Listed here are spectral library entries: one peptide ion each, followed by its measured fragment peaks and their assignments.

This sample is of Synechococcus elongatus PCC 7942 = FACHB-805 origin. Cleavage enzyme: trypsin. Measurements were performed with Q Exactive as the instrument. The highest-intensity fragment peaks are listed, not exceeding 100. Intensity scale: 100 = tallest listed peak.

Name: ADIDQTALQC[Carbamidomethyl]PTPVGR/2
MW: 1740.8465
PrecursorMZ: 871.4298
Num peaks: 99
101.071 19 Imm-Q
112.087 5 Imm-R-NH3
120.081 9
133.061 7
141.066 10
145.097 3 internal-TA-CO
155.081 6 internal-TA-H2O
158.092 11 y1-NH3
159.076 12 a2
169.133 12 internal-PV-CO
172.108 6
173.092 9 internal-TA
175.119 30 y1
185.092 6
185.128 6 internal-AL
187.071 28 b2
197.128 10 internal-PV
199.107 3 internal-PT
201.123 20 internal-DI-CO
212.103 13 internal-QT-H2O
213.087 8
215.114 8 y2-NH3
227.066 3
229.118 29 internal-DI
230.113 11 internal-QT
232.140 64 y2
242.150 6 internal-LQ
244.093 26 internal-DQ
246.144 6
254.150 6 internal-PVG
258.108 8
272.069 3
272.160 6 a3
283.140 6
284.124 5
289.096 5 internal-QC[Carbamidomethyl]
300.155 19 b3
310.102 9
327.129 20 internal-DQT-H2O
328.113 7
331.209 5 y3
341.146 7
344.145 11 internal-DID
345.140 9 internal-DQT
357.176 11 internal-IDQ
359.136 4 internal-C[Carbamidomethyl]PT
359.155 5
368.229 9
369.213 3
381.139 5
383.191 3
398.167 19
399.150 7
411.234 18 y4-NH3
414.234 3 internal-QTAL
415.182 26 b4
416.177 11 internal-DQTA
428.261 84 y4
430.156 7
432.187 9
432.212 4
440.214 7
447.905 5
454.228 7
460.182 13
511.252 5
529.260 6
529.309 11 y5
531.220 10
543.241 5 b5
602.251 7
608.350 8 y6-H2O
609.335 6 y6-NH3
626.283 11 b6-H2O
626.361 100 y6
644.286 13 b6
652.292 6
697.315 10 b7-H2O
715.321 8 b7
756.470 6
769.366 9 y7-NH3
786.391 78 y7
810.398 6 b8-H2O
828.407 7 b8
896.436 9 y8-H2O
897.425 23 y8-NH3
914.450 66 y8
1027.533 78 y9
1081.540 6 y10-NH3
1098.571 81 y10
1156.596 4
1182.595 5 y11-NH3
1198.577 6
1199.617 67 y11
1310.662 12 y12-NH3
1311.642 8
1327.669 15 y12
1328.692 13
1442.700 15 y13
Estimated probability: 99%